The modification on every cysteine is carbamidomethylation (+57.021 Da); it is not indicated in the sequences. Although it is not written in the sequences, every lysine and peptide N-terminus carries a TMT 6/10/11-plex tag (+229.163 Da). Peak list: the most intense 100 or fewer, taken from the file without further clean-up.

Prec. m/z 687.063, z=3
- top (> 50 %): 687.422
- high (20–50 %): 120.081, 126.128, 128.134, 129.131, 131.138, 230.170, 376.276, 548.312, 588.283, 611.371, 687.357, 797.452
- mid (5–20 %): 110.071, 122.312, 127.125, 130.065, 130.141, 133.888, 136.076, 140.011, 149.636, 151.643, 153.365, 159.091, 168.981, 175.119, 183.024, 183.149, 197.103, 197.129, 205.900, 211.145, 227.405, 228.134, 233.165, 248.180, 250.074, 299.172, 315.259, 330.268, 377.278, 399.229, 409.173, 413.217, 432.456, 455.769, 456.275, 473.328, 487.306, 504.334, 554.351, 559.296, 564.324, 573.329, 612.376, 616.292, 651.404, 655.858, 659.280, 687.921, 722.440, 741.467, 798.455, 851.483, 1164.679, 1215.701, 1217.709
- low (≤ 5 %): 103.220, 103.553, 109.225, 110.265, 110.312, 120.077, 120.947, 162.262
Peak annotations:
  120.081 imm(F)
  126.128 reporter ion
  127.125 reporter ion
  128.134 reporter ion
  129.131 reporter ion
  130.141 reporter ion
  131.138 reporter ion
  159.091 imm(W)
  228.134 internal VAG
  230.170 intact tag
  299.172 internal LNA
  376.276 y1
  377.278 y1 13C
  487.306 y2-NH3
  504.334 y2
  554.351 b4
  611.371 b5
  612.376 b5 13C
  651.404 y3
  722.440 y4
  797.452 b6
  798.455 b6 13C
  851.483 y5
Sequence: GPVAGWLNALEAFQK
Posterior probability: 99%
Could also be: none
Modified residues: only the fixed ones
Elemental formula: C91[13C]8H153N21[15N]2O24
Theoretical neutral mass: 2058.1668 Da
Organism: Felis catus
Order taken from the database: G1-A4, L7-L10

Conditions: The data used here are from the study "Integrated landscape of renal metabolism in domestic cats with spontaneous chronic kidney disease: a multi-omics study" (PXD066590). The sample under study is from Felis catus. Sample conditions: material: kidney medulla. Proteins were digested with trypsin. The experiment used Orbitrap Fusion Lumos as its mass spectrometer.